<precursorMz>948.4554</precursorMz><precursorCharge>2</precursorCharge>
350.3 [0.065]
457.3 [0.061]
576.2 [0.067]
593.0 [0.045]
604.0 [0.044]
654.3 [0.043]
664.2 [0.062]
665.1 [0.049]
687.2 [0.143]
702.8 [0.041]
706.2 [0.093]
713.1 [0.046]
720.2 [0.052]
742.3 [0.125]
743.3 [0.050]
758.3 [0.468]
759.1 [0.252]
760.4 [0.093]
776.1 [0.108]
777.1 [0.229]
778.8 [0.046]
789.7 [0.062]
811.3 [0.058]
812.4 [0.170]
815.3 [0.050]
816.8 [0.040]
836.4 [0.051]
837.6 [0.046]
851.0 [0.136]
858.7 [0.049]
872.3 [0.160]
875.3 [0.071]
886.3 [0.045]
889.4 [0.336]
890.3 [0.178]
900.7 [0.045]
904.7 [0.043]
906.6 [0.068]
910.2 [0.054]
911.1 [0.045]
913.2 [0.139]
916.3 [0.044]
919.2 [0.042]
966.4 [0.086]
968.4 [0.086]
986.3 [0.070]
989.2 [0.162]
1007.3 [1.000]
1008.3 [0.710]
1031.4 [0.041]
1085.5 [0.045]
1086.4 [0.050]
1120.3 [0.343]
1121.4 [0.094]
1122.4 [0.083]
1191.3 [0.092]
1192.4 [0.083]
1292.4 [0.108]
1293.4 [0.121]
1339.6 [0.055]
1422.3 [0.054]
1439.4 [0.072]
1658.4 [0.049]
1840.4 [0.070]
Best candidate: (+57.02)-VGDQFTALPVFATDDSR
Confidence in the match: 60%
Alternatives: VGD(+57.02)QFTALPVFATDDSR (10%); something else (30%)
Peak identities for the first candidate:
350.3 [0.065] <?>
457.3 [0.061] <?>
576.2 [0.067] <?>
593.0 [0.045] <y5>
604.0 [0.044] <b5>
654.3 [0.043] <?>
664.2 [0.062] <y6>
665.1 [0.049] <?>
687.2 [0.143] <b6-H2O>
702.8 [0.041] <?>
706.2 [0.093] <?>
713.1 [0.046] <?>
720.2 [0.052] <y13^2+>
742.3 [0.125] <?>
743.3 [0.050] <?>
758.3 [0.468] <b7-H2O>
759.1 [0.252] <?>
760.4 [0.093] <?>
776.1 [0.108] <b7>
777.1 [0.229] <?>
778.8 [0.046] <?>
789.7 [0.062] <?>
811.3 [0.058] <y7>
812.4 [0.170] <?>
815.3 [0.050] <?>
816.8 [0.040] <?>
836.4 [0.051] <?>
837.6 [0.046] <?>
851.0 [0.136] <?>
858.7 [0.049] <?>
872.3 [0.160] <b8-NH3>
875.3 [0.071] <?>
886.3 [0.045] <?>
889.4 [0.336] <b8>
890.3 [0.178] <b8 isotope>
900.7 [0.045] <?>
904.7 [0.043] <?>
906.6 [0.068] <?>
910.2 [0.054] <y8>
911.1 [0.045] <?>
913.2 [0.139] <?>
916.3 [0.044] <?>
919.2 [0.042] <?>
966.4 [0.086] <?>
968.4 [0.086] <b9-H2O>
986.3 [0.070] <b9>
989.2 [0.162] <y9-H2O>
1007.3 [1.000] <y9>
1008.3 [0.710] <y9 isotope>
1031.4 [0.041] <?>
1085.5 [0.045] <b10>
1086.4 [0.050] <?>
1120.3 [0.343] <y10>
1121.4 [0.094] <y10 isotope>
1122.4 [0.083] <?>
1191.3 [0.092] <y11>
1192.4 [0.083] <y11 isotope>
1292.4 [0.108] <y12>
1293.4 [0.121] <?>
1339.6 [0.055] <?>
1422.3 [0.054] <?>
1439.4 [0.072] <y13>
1658.4 [0.049] <?>
1840.4 [0.070] <?>

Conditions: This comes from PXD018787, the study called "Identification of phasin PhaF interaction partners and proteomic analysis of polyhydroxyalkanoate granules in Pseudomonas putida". The sample is from Pseudomonas putida KT2440. Recorded for this sample: strain: KT2440; material: PHA granules; medium: M63 nitrogen-limited minimal medium with 15 mM sodium octanoate; time: 24 hours; extract: glycerol gradient granule isolation. Proteolysis: trypsin. Spectra were recorded on LTQ Orbitrap Velos using CID fragmentation. Fragment masses are of low resolution, good to about 0.5 m/z.